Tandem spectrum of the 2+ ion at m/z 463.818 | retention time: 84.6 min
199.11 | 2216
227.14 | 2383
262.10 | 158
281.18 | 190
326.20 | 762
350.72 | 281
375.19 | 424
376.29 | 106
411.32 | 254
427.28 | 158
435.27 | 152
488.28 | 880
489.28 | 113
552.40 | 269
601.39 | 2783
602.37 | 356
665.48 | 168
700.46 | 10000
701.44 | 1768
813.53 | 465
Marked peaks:
m/z 262.10: y2+ +DK
m/z 375.19: y3+ +L
m/z 488.28: y4+ +L
m/z 601.39: y5+ +I
m/z 700.46: y6+ +V
m/z 350.72: y6++
m/z 813.53: y7+ +L
m/z 227.14: b2+ +LL
m/z 326.20: b3+ +V
m/z 552.40: b5+ +IL
m/z 665.48: b6+ +L
m/z 199.11: a2+
m/z 411.32: a4+
m/z 376.29: y3+ iso1
m/z 489.28: y4+ iso1
m/z 602.37: y5+ iso1
m/z 701.44: y6+ iso1
Leading candidate: LLVILLDK
Probability correct: 0.99
Lower-ranked matches: -
Elemental formula: C45H83N9O11; Explained intensity: 98%

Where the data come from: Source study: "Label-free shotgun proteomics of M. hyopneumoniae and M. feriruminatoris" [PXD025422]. Species listed for the study: Mesomycoplasma hyopneumoniae 232 and Mycoplasma feriruminatoris. Conditions of this sample: strain: 232; material: cells; medium: Hayflick medium without glucose with 0.5% sodium pyruvate; time: 48 h growth. Digestion protease: trypsin. Precursors were fragmented using CID; instrument: LTQ Orbitrap Velos. Low-resolution MS/MS; allow 0.5 m/z on fragment masses.